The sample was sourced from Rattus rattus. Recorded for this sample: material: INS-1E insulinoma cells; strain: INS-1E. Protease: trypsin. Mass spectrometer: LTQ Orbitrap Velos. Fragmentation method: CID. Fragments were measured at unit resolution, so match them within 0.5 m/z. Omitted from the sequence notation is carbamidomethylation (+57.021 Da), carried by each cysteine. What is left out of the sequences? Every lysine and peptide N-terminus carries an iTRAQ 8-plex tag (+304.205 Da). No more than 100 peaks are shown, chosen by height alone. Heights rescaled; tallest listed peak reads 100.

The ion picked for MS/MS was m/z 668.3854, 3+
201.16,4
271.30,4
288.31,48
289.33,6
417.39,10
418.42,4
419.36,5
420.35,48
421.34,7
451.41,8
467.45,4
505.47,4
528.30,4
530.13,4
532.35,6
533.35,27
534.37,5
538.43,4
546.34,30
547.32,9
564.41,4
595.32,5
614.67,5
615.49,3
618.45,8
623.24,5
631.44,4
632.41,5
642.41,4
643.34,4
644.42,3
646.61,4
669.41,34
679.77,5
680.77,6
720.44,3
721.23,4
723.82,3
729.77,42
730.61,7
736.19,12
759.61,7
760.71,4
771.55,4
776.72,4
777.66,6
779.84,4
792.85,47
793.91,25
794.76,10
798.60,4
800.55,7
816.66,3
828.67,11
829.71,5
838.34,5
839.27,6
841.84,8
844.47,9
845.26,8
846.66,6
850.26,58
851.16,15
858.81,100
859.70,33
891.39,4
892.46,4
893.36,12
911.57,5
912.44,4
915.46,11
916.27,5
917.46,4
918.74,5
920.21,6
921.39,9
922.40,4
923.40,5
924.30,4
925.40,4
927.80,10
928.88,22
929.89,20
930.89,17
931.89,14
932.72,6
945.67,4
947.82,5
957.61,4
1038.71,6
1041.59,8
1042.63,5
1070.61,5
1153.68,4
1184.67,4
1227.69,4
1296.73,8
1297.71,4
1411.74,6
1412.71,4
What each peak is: 271.30 y2-17, 288.31 y2, 417.39 y3, 418.42 y3 iso1, 420.35 b1, 421.34 b1 iso1, 505.47 a2, 533.35 b2, 534.37 b2 iso1, 546.34 y4, 547.32 y4 iso1, 618.45 a3, 646.61 b3, 729.77 b10^2+, 736.19 y12^2+, 759.61 b4, 760.71 b4 iso1, 792.85 y13^2+, 828.67 b5-18, 829.71 b5-18 iso1, 846.66 b5, 858.81 b12^2+, 915.46 b13^2+, 1041.59 y8-17, 1042.63 y8-17 iso1
ID: DLILSVLQRDEELR
ID confidence: almost certain, 99%
Modified residues: only the fixed ones
Elemental formula: C80[13C]7H151N24[15N]O28
Theoretical neutral mass: 2002.1366 Da
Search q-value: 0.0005
Source protein: Synaptotagmin-like protein 4 (Sytl4, Q8VHQ7)
Protein positions: 16-29
Neutral mass: 2002.134 Da